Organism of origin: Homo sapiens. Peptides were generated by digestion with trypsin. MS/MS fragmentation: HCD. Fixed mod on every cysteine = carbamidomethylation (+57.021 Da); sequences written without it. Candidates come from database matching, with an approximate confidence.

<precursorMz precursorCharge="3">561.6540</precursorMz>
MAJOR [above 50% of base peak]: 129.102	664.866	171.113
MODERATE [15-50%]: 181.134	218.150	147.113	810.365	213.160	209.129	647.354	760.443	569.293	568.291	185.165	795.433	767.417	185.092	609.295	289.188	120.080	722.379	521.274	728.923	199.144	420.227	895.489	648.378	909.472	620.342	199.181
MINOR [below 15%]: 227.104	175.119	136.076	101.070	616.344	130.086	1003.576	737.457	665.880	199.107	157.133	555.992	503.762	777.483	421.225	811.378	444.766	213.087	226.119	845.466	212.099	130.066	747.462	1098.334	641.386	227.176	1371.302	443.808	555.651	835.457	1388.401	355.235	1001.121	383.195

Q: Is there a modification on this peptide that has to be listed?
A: Yes, the peptide is modified: acetylation on the N-terminus.

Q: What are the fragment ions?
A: 147.113 -> y1, 218.150 -> y2, 289.188 -> y3, 420.227 -> y4, 647.354 -> y6, 760.443 -> y7, 444.766 -> y8^2+, 1003.576 -> y9, 616.344 -> y11^2+, 664.866 -> y12^2+, 728.923 -> y13^2+, 355.235 -> b3, 795.433 -> b7, 129.102 -> y1-H2O, 130.086 -> y1-NH3, 209.129 -> b2-H2O, 199.144 -> a2, 555.651 -> precursor-H2O^3+, 569.293 -> internal PEVDK

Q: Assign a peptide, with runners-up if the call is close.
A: [Acetyl]-ALKPEVDKLNIMAAK
Reliability: 99%